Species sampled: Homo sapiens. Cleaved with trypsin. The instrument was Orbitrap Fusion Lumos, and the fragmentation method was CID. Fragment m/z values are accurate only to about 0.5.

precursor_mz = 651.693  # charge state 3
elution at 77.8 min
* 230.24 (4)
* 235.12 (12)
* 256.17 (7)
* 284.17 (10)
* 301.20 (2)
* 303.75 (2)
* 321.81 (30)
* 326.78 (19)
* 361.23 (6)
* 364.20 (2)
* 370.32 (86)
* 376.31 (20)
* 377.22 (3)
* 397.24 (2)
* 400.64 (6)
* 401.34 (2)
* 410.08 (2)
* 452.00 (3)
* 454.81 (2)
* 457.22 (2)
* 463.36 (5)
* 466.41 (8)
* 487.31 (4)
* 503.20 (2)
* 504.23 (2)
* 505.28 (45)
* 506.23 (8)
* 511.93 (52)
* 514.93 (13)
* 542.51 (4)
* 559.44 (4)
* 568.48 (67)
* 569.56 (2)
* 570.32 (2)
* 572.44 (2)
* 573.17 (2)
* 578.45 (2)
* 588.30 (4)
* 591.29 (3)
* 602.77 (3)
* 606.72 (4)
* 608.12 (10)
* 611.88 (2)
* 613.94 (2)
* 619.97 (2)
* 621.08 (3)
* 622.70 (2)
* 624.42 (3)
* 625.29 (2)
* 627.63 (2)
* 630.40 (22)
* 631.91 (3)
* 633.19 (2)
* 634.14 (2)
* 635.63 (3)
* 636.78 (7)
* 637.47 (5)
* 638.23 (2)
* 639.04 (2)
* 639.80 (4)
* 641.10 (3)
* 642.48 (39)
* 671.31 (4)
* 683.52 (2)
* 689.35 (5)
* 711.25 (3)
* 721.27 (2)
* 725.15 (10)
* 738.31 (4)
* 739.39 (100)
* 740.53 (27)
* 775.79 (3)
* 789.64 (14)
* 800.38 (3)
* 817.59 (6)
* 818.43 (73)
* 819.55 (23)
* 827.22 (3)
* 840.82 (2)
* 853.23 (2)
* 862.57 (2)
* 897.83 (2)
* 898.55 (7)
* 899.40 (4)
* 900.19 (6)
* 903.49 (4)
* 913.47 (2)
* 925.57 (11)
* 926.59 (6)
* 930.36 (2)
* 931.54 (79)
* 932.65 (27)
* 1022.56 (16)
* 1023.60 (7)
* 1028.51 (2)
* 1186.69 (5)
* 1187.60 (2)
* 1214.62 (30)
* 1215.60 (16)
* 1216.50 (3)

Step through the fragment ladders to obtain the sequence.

The 3+ precursor at m/z 651.693 corresponds to a neutral mass of 1952.057 Da.

Beginning at water plus a proton (19.018), read the y ions from the C-terminus:
y1 376.31: +357.29 = K(+229.16)
y2 505.28: +128.97 = E
y3 642.48: +137.20 = H
y4 739.39: +96.91 = P
y5 925.57: +186.18 = W
y6 1022.56: +96.99 = P
From the end of the y ladder to the whole peptide (MH+): 930.50 = a gap (residues unknown)

b fragments, read from the N-terminus, starting with one proton (1.007):
b1 301.20: +300.19 = A with the terminal +229.16
b3 588.30: +287.10 = a gap consistent with M + R, or T + W
b4 689.35: +101.05 = T
b5 818.43: +129.08 = E
b6 931.54: +113.11 = L/I
b7 1028.51: +96.97 = P
b8 1214.62: +186.11 = W

These singly charged ions give only part of the sequence: [TMT6plex]-A{287.10}TELPWPHEK[TMT6plex]. L = Leu or Ile.

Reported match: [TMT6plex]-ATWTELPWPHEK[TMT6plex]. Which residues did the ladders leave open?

The gap of 287.10 is TW, calculated 287.127.
Calculated mass 1952.056 Da; observed 1952.057 Da.

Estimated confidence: 0.99
Fragment annotation: {"y1": 376.31, "y2": 505.28, "y3": 642.48, "y3(2+)": 321.81, "y4": 739.39, "y4(2+)": 370.32, "y5": 925.57, "y6": 1022.56, "y6(2+)": 511.93, "y7(2+)": 568.48, "b1": 301.20, "b3": 588.30, "b4": 689.35, "b5": 818.43, "b6": 931.54, "b6(2+)": 466.41, "b7": 1028.51, "b7(2+)": 514.93, "b8": 1214.62, "b8(2+)": 608.12, "b10(2+)": 725.15, "b11(2+)": 789.64, "y2-H2O": 487.31, "b5-H2O": 800.38, "b6-H2O": 913.47, "y1 M+1": 377.22, "y2 M+1": 506.23, "y4 M+1": 740.53, "b5 M+1": 819.55, "y5 M+1": 926.59, "b6 M+1": 932.65, "y6 M+1": 1023.60, "b8 M+1": 1215.60}